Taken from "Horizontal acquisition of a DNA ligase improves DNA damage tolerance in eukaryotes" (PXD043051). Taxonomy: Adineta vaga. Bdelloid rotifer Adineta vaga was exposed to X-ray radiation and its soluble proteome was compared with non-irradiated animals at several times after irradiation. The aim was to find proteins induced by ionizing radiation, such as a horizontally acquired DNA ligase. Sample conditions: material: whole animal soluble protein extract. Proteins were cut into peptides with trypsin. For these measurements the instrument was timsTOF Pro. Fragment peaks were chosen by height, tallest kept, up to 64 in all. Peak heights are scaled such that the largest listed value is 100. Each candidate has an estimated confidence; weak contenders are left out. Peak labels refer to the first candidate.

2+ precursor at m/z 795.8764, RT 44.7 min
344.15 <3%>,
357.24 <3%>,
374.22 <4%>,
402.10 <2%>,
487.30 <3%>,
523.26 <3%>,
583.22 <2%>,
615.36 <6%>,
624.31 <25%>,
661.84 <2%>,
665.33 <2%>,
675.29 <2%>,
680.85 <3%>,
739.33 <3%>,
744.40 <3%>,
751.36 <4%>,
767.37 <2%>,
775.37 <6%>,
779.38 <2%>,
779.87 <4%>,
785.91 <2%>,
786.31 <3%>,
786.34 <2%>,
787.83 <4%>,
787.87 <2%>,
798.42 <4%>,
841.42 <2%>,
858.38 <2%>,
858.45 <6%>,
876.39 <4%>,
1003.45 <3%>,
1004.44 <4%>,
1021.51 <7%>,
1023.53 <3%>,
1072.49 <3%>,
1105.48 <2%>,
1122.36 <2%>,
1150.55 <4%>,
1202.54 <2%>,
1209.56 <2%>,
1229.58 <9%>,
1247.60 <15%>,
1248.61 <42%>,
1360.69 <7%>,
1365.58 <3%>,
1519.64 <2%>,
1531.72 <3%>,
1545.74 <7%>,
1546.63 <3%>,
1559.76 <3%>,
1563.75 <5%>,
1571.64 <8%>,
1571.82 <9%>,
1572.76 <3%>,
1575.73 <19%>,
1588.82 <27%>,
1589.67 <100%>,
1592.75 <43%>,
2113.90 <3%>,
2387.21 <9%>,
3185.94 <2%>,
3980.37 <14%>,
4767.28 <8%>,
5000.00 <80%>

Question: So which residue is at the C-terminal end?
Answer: Arginine (R).

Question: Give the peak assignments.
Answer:
344.15 b3
374.22 y3
487.30 y4
615.36 y5
624.31 y10^2
680.85 y11^2
744.40 y6
841.42 y7-17
858.45 y7
1021.51 y8
1150.55 y9
1229.58 y10-18
1247.60 y10
1360.69 y11

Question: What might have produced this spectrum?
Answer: DDLPEYNEQLAQR 99%

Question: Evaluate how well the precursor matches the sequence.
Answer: The theoretical m/z is 795.8734, which gives an error of +3.8 ppm.

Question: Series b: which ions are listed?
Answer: b3.

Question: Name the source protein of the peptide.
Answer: Nucleoporin Nup133/Nup155-like C-terminal domain-containing protein (EDS130_LOCUS1150, A0A813N1D0, Adineta ricciae), residues 784 to 796; the same sequence is also encoded elsewhere (other genes: 8).